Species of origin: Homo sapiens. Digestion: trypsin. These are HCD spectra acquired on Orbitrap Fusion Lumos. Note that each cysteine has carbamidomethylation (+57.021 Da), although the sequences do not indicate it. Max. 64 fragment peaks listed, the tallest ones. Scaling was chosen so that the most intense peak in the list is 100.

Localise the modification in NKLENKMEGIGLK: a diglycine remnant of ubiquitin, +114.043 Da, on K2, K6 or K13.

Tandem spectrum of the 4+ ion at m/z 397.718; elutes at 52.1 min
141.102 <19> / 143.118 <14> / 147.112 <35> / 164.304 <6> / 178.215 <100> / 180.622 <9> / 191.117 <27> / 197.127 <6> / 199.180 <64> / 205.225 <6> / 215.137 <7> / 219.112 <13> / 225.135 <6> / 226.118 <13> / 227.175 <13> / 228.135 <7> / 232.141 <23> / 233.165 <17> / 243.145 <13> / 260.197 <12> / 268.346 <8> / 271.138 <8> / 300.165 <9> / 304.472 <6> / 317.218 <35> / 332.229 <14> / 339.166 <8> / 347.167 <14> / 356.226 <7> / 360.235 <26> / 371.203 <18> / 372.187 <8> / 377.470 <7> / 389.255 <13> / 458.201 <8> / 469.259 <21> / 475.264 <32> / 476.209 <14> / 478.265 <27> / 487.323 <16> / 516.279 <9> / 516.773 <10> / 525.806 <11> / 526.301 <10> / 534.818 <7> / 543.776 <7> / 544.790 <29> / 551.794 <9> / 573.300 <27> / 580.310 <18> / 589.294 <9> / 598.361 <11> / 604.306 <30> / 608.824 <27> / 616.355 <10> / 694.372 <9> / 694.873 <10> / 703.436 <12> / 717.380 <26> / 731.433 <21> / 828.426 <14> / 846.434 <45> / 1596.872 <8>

Position of the modification: K6. Written out: NKLENK[GG]MEGIGLK. The fragment evidence, b2+ at 243.145 and b3+ at 356.226, agrees with K6 but not with K2. With the modification on K6 there is a fit to y1+ at 147.112, y3+ at 317.218 and y5+ at 487.323; with it on K13 there is not.

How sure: very high, 99%
Labelled peaks:
y1+ +K	147.112
y2+ +L	260.197
y3+ +G	317.218
y5+ +GI	487.323
b2+ +NK	243.145
b3+ +L	356.226
b5++ +EN	300.165
y6-H2O+	598.361
b2-H2O+	225.135
b2-NH3+	226.118